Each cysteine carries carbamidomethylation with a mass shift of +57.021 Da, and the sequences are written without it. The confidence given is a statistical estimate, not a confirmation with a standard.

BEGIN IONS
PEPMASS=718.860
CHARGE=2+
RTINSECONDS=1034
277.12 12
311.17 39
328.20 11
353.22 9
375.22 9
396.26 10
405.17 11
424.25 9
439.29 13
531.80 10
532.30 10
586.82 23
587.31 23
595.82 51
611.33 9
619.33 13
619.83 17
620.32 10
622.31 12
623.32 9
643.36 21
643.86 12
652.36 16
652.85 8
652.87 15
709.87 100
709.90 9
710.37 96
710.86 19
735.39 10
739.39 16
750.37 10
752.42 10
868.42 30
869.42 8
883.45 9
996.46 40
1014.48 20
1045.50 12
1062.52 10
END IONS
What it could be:
* QAQIQEQHVQID (99%)
PTMs: none
Formula: C60H97N19O22
Calculated monoisotopic mass: 1435.7056 Da
Explained intensity: 46%
Bond coverage: 8 of 11
Precursor neutral mass: 1435.705 Da
Cleavage: one end was not made by the enzyme
Identified fragments:
- b3-NH3, 311.17
- b3, 328.20
- y3, 375.22
- b4-NH3, 424.25
- b10++, 595.82
- y5, 611.33
- y10++, 619.33
- parent-H2O++, 709.87
- y6, 739.39
- y7, 868.42
- y7 isotope, 869.42
- y8, 996.46
- b9-NH3, 1045.50
- b9, 1062.52

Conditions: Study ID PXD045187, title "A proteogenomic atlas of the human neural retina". Species: Homo sapiens. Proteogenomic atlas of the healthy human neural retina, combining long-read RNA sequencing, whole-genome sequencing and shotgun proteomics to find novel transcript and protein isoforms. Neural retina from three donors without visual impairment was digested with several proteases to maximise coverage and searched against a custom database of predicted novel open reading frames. Experimental condition: material: neural retina; clinical group: healthy (no visual impairment). Enzymatic digestion was performed using chymotrypsin. What were the spectra measured on? timsTOF Pro 2. Fragment m/z values are accurate only to about 0.5.